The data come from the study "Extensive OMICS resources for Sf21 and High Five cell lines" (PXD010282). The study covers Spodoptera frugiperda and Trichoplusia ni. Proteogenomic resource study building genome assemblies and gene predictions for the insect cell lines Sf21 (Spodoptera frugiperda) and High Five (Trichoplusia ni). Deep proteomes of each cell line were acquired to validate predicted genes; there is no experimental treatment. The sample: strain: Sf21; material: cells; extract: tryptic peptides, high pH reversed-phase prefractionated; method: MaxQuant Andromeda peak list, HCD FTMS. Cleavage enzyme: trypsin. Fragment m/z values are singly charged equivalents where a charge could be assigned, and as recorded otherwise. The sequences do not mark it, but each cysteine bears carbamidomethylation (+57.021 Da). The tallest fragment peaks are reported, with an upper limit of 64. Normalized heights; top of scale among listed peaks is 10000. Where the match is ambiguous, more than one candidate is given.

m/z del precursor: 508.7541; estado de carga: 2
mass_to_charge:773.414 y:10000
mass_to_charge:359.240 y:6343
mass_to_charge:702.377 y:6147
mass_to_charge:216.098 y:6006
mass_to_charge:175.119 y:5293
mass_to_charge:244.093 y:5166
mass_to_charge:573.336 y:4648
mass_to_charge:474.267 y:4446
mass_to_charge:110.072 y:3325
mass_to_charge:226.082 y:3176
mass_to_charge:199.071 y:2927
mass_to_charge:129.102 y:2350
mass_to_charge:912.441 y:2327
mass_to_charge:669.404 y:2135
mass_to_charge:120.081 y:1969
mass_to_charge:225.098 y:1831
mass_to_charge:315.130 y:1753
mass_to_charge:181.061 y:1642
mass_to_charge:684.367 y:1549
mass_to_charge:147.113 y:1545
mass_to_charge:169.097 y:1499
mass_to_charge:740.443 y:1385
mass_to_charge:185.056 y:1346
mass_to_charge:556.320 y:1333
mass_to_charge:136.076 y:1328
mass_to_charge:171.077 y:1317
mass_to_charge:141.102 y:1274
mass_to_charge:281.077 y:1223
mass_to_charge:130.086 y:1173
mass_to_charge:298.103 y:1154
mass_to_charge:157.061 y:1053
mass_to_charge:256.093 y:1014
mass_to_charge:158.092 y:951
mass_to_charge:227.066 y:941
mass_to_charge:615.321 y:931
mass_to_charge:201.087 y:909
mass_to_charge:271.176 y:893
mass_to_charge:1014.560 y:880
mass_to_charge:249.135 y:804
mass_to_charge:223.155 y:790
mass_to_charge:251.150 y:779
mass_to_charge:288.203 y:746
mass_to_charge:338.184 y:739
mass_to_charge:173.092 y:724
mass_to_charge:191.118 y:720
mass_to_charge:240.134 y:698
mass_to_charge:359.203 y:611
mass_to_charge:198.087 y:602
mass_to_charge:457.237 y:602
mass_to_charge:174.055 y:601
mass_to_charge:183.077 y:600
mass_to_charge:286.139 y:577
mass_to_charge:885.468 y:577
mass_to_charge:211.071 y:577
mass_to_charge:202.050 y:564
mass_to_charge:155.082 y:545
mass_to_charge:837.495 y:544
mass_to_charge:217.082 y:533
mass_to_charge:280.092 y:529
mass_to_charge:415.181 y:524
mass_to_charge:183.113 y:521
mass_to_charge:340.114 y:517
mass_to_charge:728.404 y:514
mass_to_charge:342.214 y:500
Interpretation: NEAEVDALR
Certainty: 0.99
Chemical formula: C41H69N13O17
Precursor mass error: +0.2 ppm
Share of listed intensity explained: 57%
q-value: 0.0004
Order not fixed by the main ion series: N1-E2
Labelled peaks:
mass_to_charge:773.414 y:10000 ann:y7
mass_to_charge:359.240 y:6343 ann:y3
mass_to_charge:702.377 y:6147 ann:y6
mass_to_charge:216.098 y:6006 ann:a2
mass_to_charge:175.119 y:5293 ann:y1
mass_to_charge:244.093 y:5166 ann:b2
mass_to_charge:573.336 y:4648 ann:y5
mass_to_charge:474.267 y:4446 ann:y4
mass_to_charge:110.072 y:3325 ann:?
mass_to_charge:226.082 y:3176 ann:b2-H2O
mass_to_charge:199.071 y:2927 ann:?
mass_to_charge:129.102 y:2350 ann:?
mass_to_charge:912.441 y:2327 ann:?
mass_to_charge:669.404 y:2135 ann:?
mass_to_charge:120.081 y:1969 ann:?
mass_to_charge:225.098 y:1831 ann:?
mass_to_charge:315.130 y:1753 ann:b3
mass_to_charge:181.061 y:1642 ann:?
mass_to_charge:684.367 y:1549 ann:y6-H2O
mass_to_charge:147.113 y:1545 ann:?
mass_to_charge:169.097 y:1499 ann:?
mass_to_charge:740.443 y:1385 ann:?
mass_to_charge:185.056 y:1346 ann:?
mass_to_charge:556.320 y:1333 ann:?
mass_to_charge:136.076 y:1328 ann:?
mass_to_charge:171.077 y:1317 ann:?
mass_to_charge:141.102 y:1274 ann:?
mass_to_charge:281.077 y:1223 ann:?
mass_to_charge:130.086 y:1173 ann:?
mass_to_charge:298.103 y:1154 ann:b3-NH3
mass_to_charge:157.061 y:1053 ann:?
mass_to_charge:256.093 y:1014 ann:?
mass_to_charge:158.092 y:951 ann:y1-NH3
mass_to_charge:227.066 y:941 ann:b2-NH3
mass_to_charge:615.321 y:931 ann:?
mass_to_charge:201.087 y:909 ann:int. EA
mass_to_charge:271.176 y:893 ann:y2-NH3
mass_to_charge:1014.560 y:880 ann:?
mass_to_charge:249.135 y:804 ann:?
mass_to_charge:223.155 y:790 ann:?
mass_to_charge:251.150 y:779 ann:?
mass_to_charge:288.203 y:746 ann:y2
mass_to_charge:338.184 y:739 ann:?
mass_to_charge:173.092 y:724 ann:int. EA-CO
mass_to_charge:191.118 y:720 ann:?
mass_to_charge:240.134 y:698 ann:?
mass_to_charge:359.203 y:611 ann:?
mass_to_charge:198.087 y:602 ann:?
mass_to_charge:457.237 y:602 ann:y4-NH3
mass_to_charge:174.055 y:601 ann:?
mass_to_charge:183.077 y:600 ann:int. EA-H2O
mass_to_charge:286.139 y:577 ann:int. VDA
mass_to_charge:885.468 y:577 ann:?
mass_to_charge:211.071 y:577 ann:?
mass_to_charge:202.050 y:564 ann:?
mass_to_charge:155.082 y:545 ann:?
mass_to_charge:837.495 y:544 ann:?
mass_to_charge:217.082 y:533 ann:?
mass_to_charge:280.092 y:529 ann:?
mass_to_charge:415.181 y:524 ann:int. AEVD
mass_to_charge:183.113 y:521 ann:?
mass_to_charge:340.114 y:517 ann:?
mass_to_charge:728.404 y:514 ann:?
mass_to_charge:342.214 y:500 ann:y3-NH3